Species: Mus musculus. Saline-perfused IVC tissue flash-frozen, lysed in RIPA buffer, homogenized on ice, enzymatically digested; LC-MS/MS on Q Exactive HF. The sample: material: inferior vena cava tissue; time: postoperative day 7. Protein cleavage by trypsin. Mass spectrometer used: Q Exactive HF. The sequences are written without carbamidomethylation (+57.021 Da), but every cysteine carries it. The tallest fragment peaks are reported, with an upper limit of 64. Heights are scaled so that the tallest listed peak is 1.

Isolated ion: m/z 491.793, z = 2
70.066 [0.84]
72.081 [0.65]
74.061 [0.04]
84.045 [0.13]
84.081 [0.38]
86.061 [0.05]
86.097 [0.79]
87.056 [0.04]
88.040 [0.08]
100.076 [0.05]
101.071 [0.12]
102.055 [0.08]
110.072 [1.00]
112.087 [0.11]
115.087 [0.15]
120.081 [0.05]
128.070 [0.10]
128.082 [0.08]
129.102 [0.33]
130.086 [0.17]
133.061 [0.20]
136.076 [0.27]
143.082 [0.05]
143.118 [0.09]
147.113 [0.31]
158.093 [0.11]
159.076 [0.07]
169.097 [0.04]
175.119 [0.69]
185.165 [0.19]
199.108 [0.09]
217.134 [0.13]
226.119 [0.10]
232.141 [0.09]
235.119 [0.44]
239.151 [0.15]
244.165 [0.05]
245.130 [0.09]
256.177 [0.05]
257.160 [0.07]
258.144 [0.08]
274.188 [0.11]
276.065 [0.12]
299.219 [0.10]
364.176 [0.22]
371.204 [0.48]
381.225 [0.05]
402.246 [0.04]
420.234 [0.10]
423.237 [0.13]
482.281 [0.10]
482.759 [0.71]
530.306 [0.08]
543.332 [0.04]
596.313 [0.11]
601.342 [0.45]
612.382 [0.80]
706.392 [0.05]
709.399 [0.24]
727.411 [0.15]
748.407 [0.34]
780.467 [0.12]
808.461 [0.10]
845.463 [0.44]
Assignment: VRDPQLVR
Estimated probability: 99%
Other candidates: -
Elemental formula: C42H75N15O12
Calculated monoisotopic mass: 981.5720 Da
Intensity explained: 44%
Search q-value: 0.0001
From protein: RAS guanyl-releasing protein 2 (Rasgrp2, Q9QUG9)
Species: Mus musculus
Measured neutral mass: 981.571 Da
Annotation: 70.066 (Imm-P); 72.081 (Imm-V); 84.045 (Imm-Q-NH3); 86.097 (Imm-L/I); 88.040 (Imm-D); 101.071 (Imm-Q); 112.087 (Imm-R-NH3); 158.093 (y1-NH3); 175.119 (y1); 226.119 (b4-NH3++); 239.151 (b2-NH3); 256.177 (b2); 257.160 (y2-NH3); 274.188 (y2); 371.204 (b3); 596.313 (b5); 612.382 (y5); 709.399 (b6); 727.411 (y6); 780.467 (a7); 808.461 (b7)